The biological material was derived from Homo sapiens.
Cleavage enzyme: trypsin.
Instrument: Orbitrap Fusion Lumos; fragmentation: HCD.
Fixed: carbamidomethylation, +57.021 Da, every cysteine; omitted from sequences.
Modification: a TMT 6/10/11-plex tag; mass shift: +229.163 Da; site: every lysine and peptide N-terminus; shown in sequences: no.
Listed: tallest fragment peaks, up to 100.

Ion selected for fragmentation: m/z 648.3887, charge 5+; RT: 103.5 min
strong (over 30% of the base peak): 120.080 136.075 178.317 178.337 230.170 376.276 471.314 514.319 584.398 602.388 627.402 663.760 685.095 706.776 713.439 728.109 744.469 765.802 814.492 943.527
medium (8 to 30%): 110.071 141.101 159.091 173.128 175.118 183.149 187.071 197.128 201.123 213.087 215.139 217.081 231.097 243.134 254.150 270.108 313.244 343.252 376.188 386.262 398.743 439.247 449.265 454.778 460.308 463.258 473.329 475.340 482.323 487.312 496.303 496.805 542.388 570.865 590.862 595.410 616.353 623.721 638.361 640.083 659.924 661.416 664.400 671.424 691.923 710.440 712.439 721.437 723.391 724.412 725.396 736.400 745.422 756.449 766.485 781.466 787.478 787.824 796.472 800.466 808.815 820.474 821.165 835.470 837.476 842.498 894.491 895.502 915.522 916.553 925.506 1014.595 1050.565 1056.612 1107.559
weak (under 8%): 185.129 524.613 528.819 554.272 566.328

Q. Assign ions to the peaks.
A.
F immonium 120.080
AL internal 185.129
ET-H2O internal 213.087
LE-CO internal 215.139
intact tag 230.170
ET internal 231.097
LE internal 243.134
b1 343.252
y1 376.276
b2 471.314
y4-CH4SO 2+ 482.323
y4 2+ 514.319
ALK internal 542.388
y5 2+ 570.865
b3 584.398
y6-CH4SO 2+ 595.410
KEE internal 616.353
y9 3+ 623.721
y6 2+ 627.402
y7-CH4SO 2+ 659.924
y10 3+ 661.416
EALK internal 671.424
y11 3+ 685.095
y7 2+ 691.923
b4 713.439
y12 3+ 728.109
y8 2+ 756.449
y13 3+ 765.802
b5-H2O 796.472
y14 3+ 808.815
b5 814.492
y15 3+ 842.498
b6 943.527
b7 1056.612

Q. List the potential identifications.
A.
1) LQLETEIEALKEELLFM(+15.99)KK (99%)

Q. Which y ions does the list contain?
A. y1, y4, y5, y6, y7, y8, y9, y10, y11, y12, y13, y14 and y15.